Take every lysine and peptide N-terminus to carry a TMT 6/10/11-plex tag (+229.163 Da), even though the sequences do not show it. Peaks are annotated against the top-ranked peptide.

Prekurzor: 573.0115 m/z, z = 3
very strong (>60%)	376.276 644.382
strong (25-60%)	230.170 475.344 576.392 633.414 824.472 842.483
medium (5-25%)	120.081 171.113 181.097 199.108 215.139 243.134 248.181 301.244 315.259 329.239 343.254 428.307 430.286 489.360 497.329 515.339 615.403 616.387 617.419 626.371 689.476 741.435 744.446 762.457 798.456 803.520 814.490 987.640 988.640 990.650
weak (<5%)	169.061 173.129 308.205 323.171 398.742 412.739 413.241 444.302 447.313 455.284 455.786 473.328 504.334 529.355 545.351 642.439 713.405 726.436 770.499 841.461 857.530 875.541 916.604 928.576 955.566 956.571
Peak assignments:
- y1 +K, 376.276
- y2 +V, 475.344
- y3 +T, 576.392
- y4 +G, 633.414
- y5 +E, 762.457
- y6 +L, 875.541
- b1 +V, 329.239
- b2 +V, 428.307
- b3 +S, 515.339
- b4 +E, 644.382
- b5 +P, 741.435
- b6 +T, 842.483
- b7 +L, 955.566
- y4-H2O, 615.403
- y4-NH3, 616.387
- y4-H2O++, 308.205
- y5-H2O, 744.446
- y6-H2O, 857.530
- b3-H2O, 497.329
- b4-H2O, 626.371
- b6-H2O, 824.472
- a1, 301.244
- a6, 814.490
- int. PT-CO, 171.113
- int. PT-H2O, 181.097
- int. PT, 199.108
- int. TL, 215.139
- int. LE, 243.134
- cleaved tag, 230.170
- b7 isotope, 956.571
First choice: VVSEPTLEGTVK
Estimated confidence: 0.99
Alternative assignments: none
Modified residues: only the fixed ones
Theoretical neutral mass: 1716.0075 Da
Error: +3.0 ppm
Backbone bonds with an ion: 11 of 11
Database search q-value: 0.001
From protein: Titin (sls, Q9I7U4)
Species: Drosophila melanogaster

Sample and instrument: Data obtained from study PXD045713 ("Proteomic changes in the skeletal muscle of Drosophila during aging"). Organism(s): Drosophila melanogaster. Recorded for this sample: run type: fraction series; strain: w1118; material: thorax (skeletal muscle), male; mixed conditions: age 1 week and 8 weeks; fraction: 15. Enzymatic digestion was performed using trypsin. Tandem mass spectra were obtained on Orbitrap Fusion by means of HCD fragmentation.